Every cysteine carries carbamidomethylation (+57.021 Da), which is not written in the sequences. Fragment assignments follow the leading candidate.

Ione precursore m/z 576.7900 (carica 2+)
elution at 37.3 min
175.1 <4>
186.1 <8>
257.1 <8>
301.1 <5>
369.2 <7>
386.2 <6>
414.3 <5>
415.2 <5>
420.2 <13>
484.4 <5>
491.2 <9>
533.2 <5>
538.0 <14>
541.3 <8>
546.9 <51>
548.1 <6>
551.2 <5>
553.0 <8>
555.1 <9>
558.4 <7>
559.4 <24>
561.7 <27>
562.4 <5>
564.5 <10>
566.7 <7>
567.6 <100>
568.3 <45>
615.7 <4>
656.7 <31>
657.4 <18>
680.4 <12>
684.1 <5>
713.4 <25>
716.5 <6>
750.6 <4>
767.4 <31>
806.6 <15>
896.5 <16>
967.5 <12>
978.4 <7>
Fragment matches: 420.2 (y3), 680.4 (y5), 767.4 (y6), 896.5 (y7), 967.5 (y8), 484.4 (y8++), 541.3 (y9++), 186.1 (b2), 257.1 (b3), 386.2 (b4), 369.2 (b4-NH3), 716.5 (b7-NH3), 558.4 (a6), 978.4 (a9), 567.6 (p-H2O++)
Putative peptide: ANAESLFCIK, probability 99%
Modifications: only the fixed ones
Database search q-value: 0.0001
Organism: Trypanosoma brucei
Neutral mass: 1151.565 Da

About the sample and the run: The sample material stems from Trypanosoma brucei brucei TREU927. Sample details: strain: TREU927; material: affinity-purified mitoribosomal small subunit assembly intermediate. enzyme=trypsin. Note that the instrument was LTQ Orbitrap Elite. Expect fragment mass errors of up to 0.5 m/z.